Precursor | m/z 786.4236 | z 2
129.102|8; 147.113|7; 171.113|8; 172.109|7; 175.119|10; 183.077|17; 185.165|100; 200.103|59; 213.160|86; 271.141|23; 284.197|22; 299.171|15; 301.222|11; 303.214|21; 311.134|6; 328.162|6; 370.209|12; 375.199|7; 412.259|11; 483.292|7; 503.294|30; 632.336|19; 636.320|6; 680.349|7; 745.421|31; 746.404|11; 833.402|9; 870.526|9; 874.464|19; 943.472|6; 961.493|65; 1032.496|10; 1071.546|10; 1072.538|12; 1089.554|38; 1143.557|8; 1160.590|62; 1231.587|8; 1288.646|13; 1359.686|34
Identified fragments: 129.10: y1-18, 147.11: y1, 171.11: int VA, 172.11: int AQ-28, 185.17: a2, 200.10: int AQ, 213.16: b2, 271.14: int AQA, 284.20: b3, 299.17: int VAQ, 303.21: y2, 328.16: int QAQ, 370.21: int VAQA, 412.26: b4, 483.29: b5, 503.29: y4, 632.34: y5, 636.32: y11-17(2+), 680.35: y12(2+), 745.42: y6, 874.46: y7, 961.49: y8, 1071.55: y9-18, 1089.55: y9, 1143.56: y10-17, 1160.59: y10, 1288.65: y11, 1359.69: y12
Proposed peptide: IVAQAQSELEAERK
Match probability: 0.99
Modified residues: none | Theoretical neutral mass: 1570.8315 Da | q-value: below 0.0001 | From protein: ATP synthase subunit b (atpF, B4F0E3) | Residues: 101-114 | Species: Proteus mirabilis | Measured neutral mass: 1570.833 Da

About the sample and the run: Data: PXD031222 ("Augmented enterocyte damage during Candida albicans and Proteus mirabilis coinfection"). The study's record names Candida albicans and Proteus mirabilis HI4320. Experimental condition: strain: HI4320; medium: KBM cell culture medium; treatment: none (unconditioned medium); time: 5 h. Protein cleavage by trypsin. Instrument: Q Exactive HF.